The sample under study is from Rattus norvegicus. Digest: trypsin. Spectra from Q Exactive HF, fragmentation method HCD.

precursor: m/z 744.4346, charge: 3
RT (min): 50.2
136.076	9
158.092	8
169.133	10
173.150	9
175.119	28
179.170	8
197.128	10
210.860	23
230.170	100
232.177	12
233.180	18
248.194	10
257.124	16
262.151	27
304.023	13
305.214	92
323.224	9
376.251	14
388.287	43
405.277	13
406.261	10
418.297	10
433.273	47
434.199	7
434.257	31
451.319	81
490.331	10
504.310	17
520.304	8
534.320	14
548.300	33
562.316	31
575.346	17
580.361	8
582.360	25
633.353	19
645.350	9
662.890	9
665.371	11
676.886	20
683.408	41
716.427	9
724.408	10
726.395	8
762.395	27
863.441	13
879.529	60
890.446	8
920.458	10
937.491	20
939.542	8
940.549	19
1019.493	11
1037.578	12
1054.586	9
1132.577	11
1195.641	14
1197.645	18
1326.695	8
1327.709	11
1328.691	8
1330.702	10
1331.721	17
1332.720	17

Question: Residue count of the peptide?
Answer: It has 12 residues.

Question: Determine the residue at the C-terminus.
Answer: K (lysine).

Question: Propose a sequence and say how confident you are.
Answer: (tmtpro)-QEAETGK(tmtpro)PVTMK(tmtpro)
Confidence in the match: very strong
Next best: -

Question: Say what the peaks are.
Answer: whole tag at 305.214, a1 at 405.277, b1 at 433.273, y1 at 451.319, a2 at 534.320, b2 at 562.316, y2 at 582.360, b3 at 633.353, b7^2+ at 676.886, y3 at 683.408, b4 at 762.395, b5 at 863.441, y5 at 879.529, b6 at 920.458

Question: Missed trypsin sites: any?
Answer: No missed sites.

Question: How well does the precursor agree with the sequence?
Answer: The expected m/z is 744.4344, making the error +0.3 ppm.

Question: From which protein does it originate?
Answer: Cytochrome P450 3A1 (Cyp3a1, P04800), residues 162 to 173; number of other genes with the same peptide: 1.